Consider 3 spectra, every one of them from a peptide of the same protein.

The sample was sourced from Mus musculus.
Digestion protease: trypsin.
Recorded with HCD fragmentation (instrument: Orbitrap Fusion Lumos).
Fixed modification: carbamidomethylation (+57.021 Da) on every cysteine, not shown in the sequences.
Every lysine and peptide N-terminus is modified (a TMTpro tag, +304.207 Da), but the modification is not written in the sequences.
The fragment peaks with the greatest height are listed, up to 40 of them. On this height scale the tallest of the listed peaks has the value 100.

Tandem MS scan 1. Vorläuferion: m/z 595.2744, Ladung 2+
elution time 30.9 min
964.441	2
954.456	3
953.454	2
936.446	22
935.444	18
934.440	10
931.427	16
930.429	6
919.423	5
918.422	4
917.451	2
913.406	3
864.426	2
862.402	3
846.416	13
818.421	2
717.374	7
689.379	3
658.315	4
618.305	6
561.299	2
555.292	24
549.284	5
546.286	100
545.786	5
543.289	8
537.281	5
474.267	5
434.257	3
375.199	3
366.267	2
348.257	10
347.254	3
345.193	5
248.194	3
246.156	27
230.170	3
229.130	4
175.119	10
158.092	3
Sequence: EDS[+79.9663]VEAR
Certainty: 99%
Ion assignments: 175.119 (y1) | 246.156 (y2) | 375.199 (y3) | 474.267 (y4) | 434.257 (b1) | 549.284 (b2) | 158.092 (y1-NH3) | 229.130 (y2-NH3) | 543.289 (y5-H3PO4) | 658.315 (y6-H3PO4) | 618.305 (b3-H3PO4) | 717.374 (b4-H3PO4) | 846.416 (b5-H3PO4) | 917.451 (b6-H3PO4) | 546.286 (precursor-H3PO4++)

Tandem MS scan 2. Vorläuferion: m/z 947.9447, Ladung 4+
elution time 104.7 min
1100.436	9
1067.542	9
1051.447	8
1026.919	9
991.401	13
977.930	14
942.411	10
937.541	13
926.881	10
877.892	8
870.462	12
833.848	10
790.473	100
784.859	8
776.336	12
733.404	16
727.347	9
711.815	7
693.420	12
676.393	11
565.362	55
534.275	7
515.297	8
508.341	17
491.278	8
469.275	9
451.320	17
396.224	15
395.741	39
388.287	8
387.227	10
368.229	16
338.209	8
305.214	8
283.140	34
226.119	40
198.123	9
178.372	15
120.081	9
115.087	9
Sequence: GELEHS[+79.9663]QQEEDGEEAM[+15.9949]VGTPQGLFPQGGK
Certainty: 99%
Ion assignments: 451.320 (y1) | 508.341 (y2) | 565.362 (y3) | 693.420 (y4) | 790.473 (y5) | 395.741 (y5++) | 937.541 (y6) | 469.275 (y6++) | 491.278 (b2) | 733.404 (b4) | 870.462 (b5) | 711.815 (b9++) | 776.336 (b10++) | 833.848 (b11++) | 926.881 (b13++) | 991.401 (b14++) | 1026.919 (b15++) | 1100.436 (b16++) | 676.393 (y4-NH3) | 387.227 (y5-NH3++) | 1067.542 (b7-H3PO4) | 534.275 (b7-H3PO4++) | 727.347 (b10-H3PO4++) | 784.859 (b11-H3PO4++) | 877.892 (b13-H3PO4++) | 942.411 (b14-H3PO4++) | 977.930 (b15-H3PO4++) | 1051.447 (b16-H3PO4++) | 198.123 (internal-PQ-CO) | 226.119 (internal-PQ) | 283.140 (internal-PQG) | 396.224 (internal-PQGL) | 120.081 (immonium F) | 305.214 (whole tag)

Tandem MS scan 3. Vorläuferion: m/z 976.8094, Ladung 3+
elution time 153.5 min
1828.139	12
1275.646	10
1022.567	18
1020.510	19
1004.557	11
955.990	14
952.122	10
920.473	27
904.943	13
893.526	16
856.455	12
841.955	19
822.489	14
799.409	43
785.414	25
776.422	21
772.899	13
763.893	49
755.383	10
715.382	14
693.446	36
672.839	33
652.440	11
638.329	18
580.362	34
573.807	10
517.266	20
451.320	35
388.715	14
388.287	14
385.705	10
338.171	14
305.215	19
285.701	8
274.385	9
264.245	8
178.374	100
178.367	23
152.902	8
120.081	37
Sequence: RAEDQELES[+79.9663]LS[+79.9663]AIEAELEK
Certainty: 99%
Ion assignments: 451.320 (y1) | 580.362 (y2) | 693.446 (y3) | 822.489 (y4) | 893.526 (y5) | 1022.567 (y6) | 776.422 (b4) | 388.715 (b4++) | 517.266 (b6++) | 573.807 (b7++) | 1275.646 (b8) | 638.329 (b8++) | 1004.557 (y6-H2O) | 672.839 (b9-H3PO4++) | 904.943 (b13-H3PO4++) | 305.215 (whole tag)

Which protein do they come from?
Chromogranin-A (Chga, P26339).

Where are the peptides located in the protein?
GELEHSQQEEDGEEAMVGTPQGLFPQGGK (303-331), EDSVEAR (412-418), RAEDQELESLSAIEAELEK (434-452).

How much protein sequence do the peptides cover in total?
12% coverage, from 55 of 463 residues.